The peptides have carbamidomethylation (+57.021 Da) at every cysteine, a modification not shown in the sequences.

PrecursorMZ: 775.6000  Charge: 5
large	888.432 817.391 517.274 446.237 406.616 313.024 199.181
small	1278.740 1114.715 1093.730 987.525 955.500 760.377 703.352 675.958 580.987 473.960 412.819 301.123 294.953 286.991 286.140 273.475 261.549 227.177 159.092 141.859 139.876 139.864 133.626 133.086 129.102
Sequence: (+42.01)-FTEQADQVTAEVGKLLGEEKVDAILCVAGGWAGGNAK (confidence 60%)
Observed mass: 3872.964 Da
Peaks accounted for: y9 (817.391); y10 (888.432); y6 (517.274); y5 (446.237); LL-CO internal (199.181); EVG internal (286.140); y8 (760.377); y7 (703.352); immonium W (159.092); y1-H2O (129.102); LL internal (227.177)

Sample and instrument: The sample analysed here came from Homo sapiens. Fragmentation: HCD.